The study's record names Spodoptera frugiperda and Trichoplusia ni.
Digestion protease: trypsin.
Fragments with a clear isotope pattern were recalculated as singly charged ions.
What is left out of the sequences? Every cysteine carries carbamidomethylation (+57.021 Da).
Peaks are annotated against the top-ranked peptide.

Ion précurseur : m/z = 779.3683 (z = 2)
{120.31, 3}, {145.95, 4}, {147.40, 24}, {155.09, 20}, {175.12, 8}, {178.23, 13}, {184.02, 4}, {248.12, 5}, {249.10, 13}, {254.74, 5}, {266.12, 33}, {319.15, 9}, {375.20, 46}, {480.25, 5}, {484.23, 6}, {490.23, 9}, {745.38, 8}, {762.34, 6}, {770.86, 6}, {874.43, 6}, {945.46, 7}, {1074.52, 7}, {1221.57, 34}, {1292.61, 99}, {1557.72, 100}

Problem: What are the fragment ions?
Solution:
175.12: y1
248.12: b2-H2O
249.10: b2-NH3
266.12: b2
319.15: b3-H2O
375.20: y3
484.23: b4
490.23: y4
745.38: y7
770.86: precursor-NH3(2+)
874.43: y8
945.46: y9
1074.52: y10
1221.57: y11
1292.61: y12
1557.72: precursor

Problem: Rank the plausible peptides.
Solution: HQAFEAELAAN[Deamidated]AER (0.99)

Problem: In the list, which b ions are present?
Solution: b2 and b4.

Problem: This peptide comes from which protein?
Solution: Spectrin alpha chain isoform X1 (LOC118262349, A0A9R0DVP7, Spodoptera frugiperda), residues 1565 to 1578; number of other genes with the same peptide: 1.

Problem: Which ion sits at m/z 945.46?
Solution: The identity of the m/z 945.46 peak is y9: the last 9 residues (AELAANAER), charge 1+.

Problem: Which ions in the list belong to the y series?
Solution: y1, y3, y4, y7, y8, y9, y10, y11 and y12.